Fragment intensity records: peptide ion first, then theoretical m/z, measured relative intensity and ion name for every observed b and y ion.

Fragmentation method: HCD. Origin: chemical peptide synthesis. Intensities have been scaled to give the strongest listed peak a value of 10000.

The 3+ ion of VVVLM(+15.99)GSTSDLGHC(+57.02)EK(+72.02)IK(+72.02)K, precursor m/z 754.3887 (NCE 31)
(147.113 2720) y1
(199.144 10000) b2
(298.213 2893) b3
(347.229 3704) y2
(411.297 469) b4
(460.313 695) y3
(572.295 659) y8^2
(615.353 56) b6
(628.837 248) y9^2
(660.429 537) y4
(789.472 401) y5
(803.433 257) b8
(823.906 26) y13^2
(852.417 449) y14^2
(890.465 446) b9
(1005.492 253) b10
(1058.027 74) b18^2
(1143.583 1226) y8
(1703.827 49) y14

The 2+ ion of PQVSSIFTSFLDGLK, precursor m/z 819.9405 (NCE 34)
(147.113 1586) y1
(226.119 10000) b2
(317.218 1232) y3
(325.187 2571) b3
(412.219 580) b4
(432.245 1340) y4
(545.329 657) y5
(692.398 779) y6
(779.430 1030) y7
(880.477 790) y8
(1027.546 1761) y9
(1140.630 909) y10
(1227.662 679) y11
(1314.694 2690) y12
(1413.762 1241) y13

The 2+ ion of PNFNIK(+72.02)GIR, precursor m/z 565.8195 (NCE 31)
(175.119 5103) y1
(212.103 10000) b2
(288.203 690) y2
(329.716 374) y5^2
(345.224 3916) y3
(359.171 2405) b3
(386.737 60) y6^2
(460.272 134) y7^2
(473.214 1475) b4
(517.293 571) y8^2
(545.341 5859) y4
(586.298 841) b5
(658.425 3269) y5
(772.468 5269) y6
(786.414 216) b6
(919.536 8550) y7
(956.520 86) b8
(1033.579 7817) y8

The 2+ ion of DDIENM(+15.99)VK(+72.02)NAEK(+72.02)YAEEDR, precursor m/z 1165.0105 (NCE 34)
(175.119 10000) y1
(419.188 1720) y3
(619.268 2925) y5
(734.266 2969) b6
(782.332 4092) y6
(982.448 2177) y7
(1111.490 3826) y8
(1182.527 2603) y9
(1296.570 5718) y10
(1496.686 4656) y11

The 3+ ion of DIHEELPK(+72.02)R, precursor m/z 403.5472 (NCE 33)
(175.119 10000) y1
(229.118 1310) b2
(236.648 2460) y3^2
(312.635 63) b5^2
(366.177 2225) b3
(369.177 75) b6^2
(375.235 2135) y2
(472.288 8770) y3
(490.762 126) y7^2
(495.220 2507) b4
(585.372 214) y4
(624.262 2352) b5
(714.414 154) y5
(737.346 146) b6
(843.457 157) y6

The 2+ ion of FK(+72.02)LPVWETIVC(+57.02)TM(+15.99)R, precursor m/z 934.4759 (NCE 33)
(175.119 481) y1
(322.154 112) y2
(348.192 10000) b2
(423.202 267) y3
(461.276 3027) b3
(558.329 125) b4
(657.397 146) b5
(773.902 100) b12^2
(843.476 76) b6
(860.942 1508) y13^2
(972.519 85) b7

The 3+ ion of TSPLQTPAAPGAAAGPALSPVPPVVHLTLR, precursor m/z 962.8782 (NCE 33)
(175.119 1826) y1
(189.087 427) b2
(286.140 442) b3
(288.203 429) y2
(389.251 516) y3
(399.224 663) b4
(467.795 1293) y8^2
(516.322 7520) y9^2
(527.282 659) b5
(628.330 696) b6
(639.394 1243) y5
(738.462 892) y6
(867.457 834) b9
(934.583 1256) y8
(1010.589 2913) y21^2
(1031.636 9595) y9
(1046.107 728) y22^2
(1130.152 1963) y24^2
(1163.605 674) b13
(1227.757 10000) y11
(1314.789 5942) y12
(1427.873 978) y13
(1595.963 1613) y15
(1652.985 1689) y16
(1724.022 732) y17

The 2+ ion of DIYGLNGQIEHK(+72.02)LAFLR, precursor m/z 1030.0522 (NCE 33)
(175.119 7466) y1
(229.118 4124) b2
(288.203 3748) y2
(392.182 2128) b3
(435.271 2422) y3
(449.203 4871) b4
(506.309 5396) y4
(562.287 891) b5
(619.393 3884) y5
(692.391 2260) y11^2
(749.412 2646) y12^2
(805.954 1604) y13^2
(819.509 4260) y6
(834.465 2947) y14^2
(861.410 819) b8
(915.997 3994) y15^2
(956.568 7334) y7
(1085.610 7520) y8
(1198.694 5938) y9
(1240.596 1077) b11
(1326.753 2366) y10
(1383.774 8374) y11
(1497.817 10000) y12
(1553.796 1087) b13
(1667.923 2671) y14

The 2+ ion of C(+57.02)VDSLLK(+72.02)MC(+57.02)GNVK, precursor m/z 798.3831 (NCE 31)
(147.113 10000) y1
(246.181 1591) y2
(417.246 1687) y4
(454.720 1285) y7^2
(567.804 2515) y9^2
(590.264 2083) b9^2
(668.834 895) y11^2
(725.330 1475) b12^2
(888.450 1252) b7
(908.433 466) y7
(1019.490 1434) b8
(1021.517 594) y8
(1221.633 594) y10
(1336.660 1843) y11
(1350.585 386) b11